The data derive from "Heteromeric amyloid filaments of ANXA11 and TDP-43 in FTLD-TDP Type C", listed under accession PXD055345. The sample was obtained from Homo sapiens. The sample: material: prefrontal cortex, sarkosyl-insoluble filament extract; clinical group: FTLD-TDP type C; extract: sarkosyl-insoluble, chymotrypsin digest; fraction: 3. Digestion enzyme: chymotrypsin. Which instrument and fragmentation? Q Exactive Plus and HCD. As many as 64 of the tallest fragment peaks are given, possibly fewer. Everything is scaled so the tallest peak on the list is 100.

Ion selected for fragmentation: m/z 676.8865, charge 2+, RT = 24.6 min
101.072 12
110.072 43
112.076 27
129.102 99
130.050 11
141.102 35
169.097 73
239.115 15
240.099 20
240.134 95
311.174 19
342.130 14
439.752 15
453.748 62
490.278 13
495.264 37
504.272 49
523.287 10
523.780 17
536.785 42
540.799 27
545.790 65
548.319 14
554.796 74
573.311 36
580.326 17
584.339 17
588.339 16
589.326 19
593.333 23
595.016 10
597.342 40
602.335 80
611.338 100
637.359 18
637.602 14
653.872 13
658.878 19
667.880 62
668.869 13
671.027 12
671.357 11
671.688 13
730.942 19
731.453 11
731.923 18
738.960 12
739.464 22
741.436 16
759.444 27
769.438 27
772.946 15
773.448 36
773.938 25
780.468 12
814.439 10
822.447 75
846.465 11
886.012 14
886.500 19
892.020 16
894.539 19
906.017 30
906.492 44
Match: SRNSKPVHTTIL
Match confidence: 99%
Runners-up: n/a
Error: +0.9 ppm
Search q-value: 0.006
Organism: Homo sapiens
Measured neutral mass: 1351.758 Da
Stretches of unproven order: S1-K5, P6-V7
Matched peaks: [(110.072, "H immonium"), (453.748, "b8++"), (495.264, "b9-H2O++"), (504.272, "b9++"), (545.790, "b10-H2O++"), (554.796, "b10++"), (573.311, "b5"), (584.339, "y5"), (602.335, "b11-H2O++"), (611.338, "b11++"), (667.880, "prec-H2O++"), (741.436, "a7"), (769.438, "b7"), (780.468, "y7"), (906.492, "b8")]